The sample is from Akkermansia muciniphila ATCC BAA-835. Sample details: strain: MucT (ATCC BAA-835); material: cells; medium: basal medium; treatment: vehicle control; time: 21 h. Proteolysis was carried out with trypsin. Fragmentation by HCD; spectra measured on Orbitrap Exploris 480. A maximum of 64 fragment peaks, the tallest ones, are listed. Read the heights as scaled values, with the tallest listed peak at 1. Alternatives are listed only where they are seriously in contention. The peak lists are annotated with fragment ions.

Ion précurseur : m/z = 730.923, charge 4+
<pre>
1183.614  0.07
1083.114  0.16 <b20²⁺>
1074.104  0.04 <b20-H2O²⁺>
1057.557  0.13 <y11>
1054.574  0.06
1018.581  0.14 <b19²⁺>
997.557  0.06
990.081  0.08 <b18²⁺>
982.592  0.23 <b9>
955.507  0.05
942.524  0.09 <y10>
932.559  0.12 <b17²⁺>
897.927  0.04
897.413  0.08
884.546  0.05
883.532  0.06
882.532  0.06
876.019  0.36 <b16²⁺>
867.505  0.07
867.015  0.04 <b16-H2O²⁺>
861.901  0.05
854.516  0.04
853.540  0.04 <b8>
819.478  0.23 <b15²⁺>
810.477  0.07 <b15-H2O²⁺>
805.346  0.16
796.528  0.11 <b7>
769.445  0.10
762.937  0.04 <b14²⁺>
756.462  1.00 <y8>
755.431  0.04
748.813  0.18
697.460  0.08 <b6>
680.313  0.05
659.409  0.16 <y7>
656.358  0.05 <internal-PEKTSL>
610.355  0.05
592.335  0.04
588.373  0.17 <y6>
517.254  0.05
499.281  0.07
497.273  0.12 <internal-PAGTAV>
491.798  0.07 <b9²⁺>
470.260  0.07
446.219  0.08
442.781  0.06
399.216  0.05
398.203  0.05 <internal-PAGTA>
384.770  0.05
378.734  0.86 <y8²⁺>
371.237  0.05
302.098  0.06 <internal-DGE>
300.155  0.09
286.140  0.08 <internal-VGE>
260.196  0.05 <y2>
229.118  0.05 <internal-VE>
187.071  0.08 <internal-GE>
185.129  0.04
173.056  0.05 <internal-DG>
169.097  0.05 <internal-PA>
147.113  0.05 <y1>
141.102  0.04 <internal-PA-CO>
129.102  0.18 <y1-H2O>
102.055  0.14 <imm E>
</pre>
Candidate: KVKVEIVGEPEKTSLLLDGEPAGTAVLK (confidence 0.99)
Mods: none | Monoisotopic mass: 2919.6532 Da | Matched intensity: 73% | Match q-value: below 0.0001